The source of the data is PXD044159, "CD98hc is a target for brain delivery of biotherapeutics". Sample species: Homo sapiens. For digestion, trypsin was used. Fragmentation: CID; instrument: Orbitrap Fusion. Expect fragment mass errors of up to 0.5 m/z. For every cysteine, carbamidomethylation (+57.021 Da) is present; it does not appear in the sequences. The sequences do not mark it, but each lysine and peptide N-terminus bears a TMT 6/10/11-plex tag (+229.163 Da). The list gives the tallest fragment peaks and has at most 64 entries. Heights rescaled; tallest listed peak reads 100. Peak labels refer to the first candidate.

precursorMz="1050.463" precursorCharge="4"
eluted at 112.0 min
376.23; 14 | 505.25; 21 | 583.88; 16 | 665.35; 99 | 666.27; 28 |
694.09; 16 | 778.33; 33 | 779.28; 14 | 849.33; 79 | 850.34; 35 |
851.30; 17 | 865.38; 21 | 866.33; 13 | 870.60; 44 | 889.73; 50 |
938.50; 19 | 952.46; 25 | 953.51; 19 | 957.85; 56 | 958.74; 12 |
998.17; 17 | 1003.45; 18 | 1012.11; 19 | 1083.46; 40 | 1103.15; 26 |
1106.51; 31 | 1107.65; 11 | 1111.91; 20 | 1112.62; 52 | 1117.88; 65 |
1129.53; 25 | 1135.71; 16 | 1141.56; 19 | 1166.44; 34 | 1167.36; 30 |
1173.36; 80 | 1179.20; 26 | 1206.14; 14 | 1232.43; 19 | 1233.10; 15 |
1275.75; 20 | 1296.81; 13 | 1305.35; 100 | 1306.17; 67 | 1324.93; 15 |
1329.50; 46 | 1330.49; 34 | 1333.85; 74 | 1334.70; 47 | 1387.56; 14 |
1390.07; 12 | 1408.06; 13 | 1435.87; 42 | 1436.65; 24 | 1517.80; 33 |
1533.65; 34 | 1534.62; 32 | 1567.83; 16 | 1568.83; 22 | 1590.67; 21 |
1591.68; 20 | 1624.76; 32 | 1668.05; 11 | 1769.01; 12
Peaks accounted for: 376.23 = y1 +K; 505.25 = y2 +E; 665.35 = y3 +C; 865.38 = y5 +SL; 952.46 = y6 +S; 998.17 = y15(2+); 1206.14 = y19(2+); 1305.35 = y21(2+) +PT; 870.60 = y21(3+); 1333.85 = y22(2+) +G; 889.73 = y22(3+); 938.50 = y23(3+) +F; 1435.87 = y24(2+) +G; 1012.11 = y25(3+) +Y; 1117.88 = y28(3+) +PGY; 1232.43 = y31(3+) +LCA; 849.33 = b5; 1003.45 = b7 +PG; 1166.44 = b8 +Y; 583.88 = b8(2+); 1329.50 = b9 +Y; 1533.65 = b11 +GF; 1590.67 = b12 +G; 1103.15 = b18(2+); 1567.83 = b26(2+); 1668.05 = b28(2+) +LS; 778.33 = b4 or y4; 666.27 = y3 iso1; 850.34 = b5 iso1; 866.33 = y5 iso1; 953.51 = y6 iso1; 1167.36 = b8 iso1; 1330.49 = b9 iso1; 1534.62 = b11 iso1; 1591.68 = b12 iso1
Candidates, best first:
  CDLCAPGYYGFGPTGCQACQCSHEGALSSLCEK - secure, 99%
Modified residues: only the fixed ones
Theoretical neutral mass: 4197.8187 Da
Share of listed intensity explained: 61%
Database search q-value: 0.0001
Protein: Laminin subunit beta-2 (LAMB2, P55268)
Protein positions: 813-845
Neutral mass: 4197.823 Da
Order taken from the database: C1-D2, L3-A5, P6-G7, P13-T14, G15-A18, C19-A26, S29-L30